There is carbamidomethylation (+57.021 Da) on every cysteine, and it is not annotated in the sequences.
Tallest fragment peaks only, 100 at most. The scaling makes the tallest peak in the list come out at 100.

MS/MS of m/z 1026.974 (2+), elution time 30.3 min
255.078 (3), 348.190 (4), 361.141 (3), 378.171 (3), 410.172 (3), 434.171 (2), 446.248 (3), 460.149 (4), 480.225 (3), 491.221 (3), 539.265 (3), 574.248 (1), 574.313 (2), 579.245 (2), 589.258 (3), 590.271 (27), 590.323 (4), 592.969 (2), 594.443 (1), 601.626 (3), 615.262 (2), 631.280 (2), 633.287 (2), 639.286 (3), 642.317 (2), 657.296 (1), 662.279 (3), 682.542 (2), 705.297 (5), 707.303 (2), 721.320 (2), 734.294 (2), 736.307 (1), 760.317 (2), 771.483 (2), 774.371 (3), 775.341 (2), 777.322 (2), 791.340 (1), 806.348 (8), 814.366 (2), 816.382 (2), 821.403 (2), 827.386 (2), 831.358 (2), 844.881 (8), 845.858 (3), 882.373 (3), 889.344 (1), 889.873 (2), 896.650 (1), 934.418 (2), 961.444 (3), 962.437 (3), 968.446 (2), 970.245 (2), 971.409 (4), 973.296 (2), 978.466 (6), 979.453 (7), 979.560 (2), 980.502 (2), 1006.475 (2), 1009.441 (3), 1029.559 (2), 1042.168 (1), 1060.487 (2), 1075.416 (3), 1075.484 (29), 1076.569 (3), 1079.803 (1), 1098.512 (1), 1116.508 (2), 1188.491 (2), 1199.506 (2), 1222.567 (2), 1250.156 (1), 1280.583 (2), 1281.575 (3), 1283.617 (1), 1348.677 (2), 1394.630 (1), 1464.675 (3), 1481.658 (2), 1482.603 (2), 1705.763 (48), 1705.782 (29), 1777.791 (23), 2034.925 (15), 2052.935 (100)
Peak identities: y5 (590.271), y6 (705.297), y7 (806.348), y10 (1075.484), y11 (1222.567), y16 (1705.763), b3 (348.190), b7 (774.371), b9 (978.466), y12-H2O²⁺ (631.280), y16-NH3²⁺ (844.881), b6-H2O (642.317), b8-NH3 (814.366), b9-NH3 (961.444), precursor (2052.935), int(DPCS) (460.149)
Possible peptides: {"LYAPQSNGFPTATDPCSAR": "90%"}
Formula: C88H133N25O30S
Explained intensity: 53%
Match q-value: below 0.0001
Organism: Caulobacter vibrioides
Stretches of unproven order: L1-A3, P4-N7, P10-A12, P15-R19

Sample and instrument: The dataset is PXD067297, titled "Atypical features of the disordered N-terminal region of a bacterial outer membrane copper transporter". The origin of the sample is Caulobacter vibrioides NA1000. The sample: strain: NA1000; medium: PYE. Protease: trypsin. Instrument for these spectra: timsTOF Pro.